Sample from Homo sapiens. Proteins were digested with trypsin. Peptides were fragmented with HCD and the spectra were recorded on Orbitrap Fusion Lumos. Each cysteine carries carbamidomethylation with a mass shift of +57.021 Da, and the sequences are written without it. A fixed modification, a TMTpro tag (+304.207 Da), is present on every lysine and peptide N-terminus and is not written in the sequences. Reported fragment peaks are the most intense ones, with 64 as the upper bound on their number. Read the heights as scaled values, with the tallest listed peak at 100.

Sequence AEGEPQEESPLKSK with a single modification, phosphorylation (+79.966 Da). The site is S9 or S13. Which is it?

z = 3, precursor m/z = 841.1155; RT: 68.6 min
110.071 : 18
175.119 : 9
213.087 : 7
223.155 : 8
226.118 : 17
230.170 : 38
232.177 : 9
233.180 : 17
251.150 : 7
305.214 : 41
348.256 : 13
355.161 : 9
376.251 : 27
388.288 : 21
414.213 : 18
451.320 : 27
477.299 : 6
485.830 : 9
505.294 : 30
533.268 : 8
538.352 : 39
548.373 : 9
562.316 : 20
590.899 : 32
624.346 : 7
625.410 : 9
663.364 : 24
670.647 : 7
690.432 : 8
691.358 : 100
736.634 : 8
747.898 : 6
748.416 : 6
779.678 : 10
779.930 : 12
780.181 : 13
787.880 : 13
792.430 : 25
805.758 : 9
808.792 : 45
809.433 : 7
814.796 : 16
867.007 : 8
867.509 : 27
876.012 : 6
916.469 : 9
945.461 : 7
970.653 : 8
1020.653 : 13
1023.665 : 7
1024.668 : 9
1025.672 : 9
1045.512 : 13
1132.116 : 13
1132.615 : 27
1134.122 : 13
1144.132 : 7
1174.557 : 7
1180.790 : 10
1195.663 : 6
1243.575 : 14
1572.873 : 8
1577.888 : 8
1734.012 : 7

It is S9, and not S13, that fits y(2) at 538.352, y(5)++ at 590.899 and y(5) at 1180.790. It is on S9, making the peptide AEGEPQEES(ph)PLKSK.

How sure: 0.99
Annotated peaks: b(4) (691.358) | cleaved tag (305.214) | y(2) (538.352) | y(5)++ (590.899) | b(2) (505.294) | b(1) (376.251) | y(1) (451.320) | a(4) (663.364) | b(3) (562.316) | b(9)-H3PO4 (1243.575) | a(1) (348.256) | b(7) (1045.512) | y(5) (1180.790) | y(6)-H3PO4++ (625.410) | y(3)++ (485.830) | internal-EPQ (355.161) | b(6) (916.469) | y(10)-H3PO4++ (867.007) | y(3) (970.653) | b(8) (1174.557) | a(2) (477.299)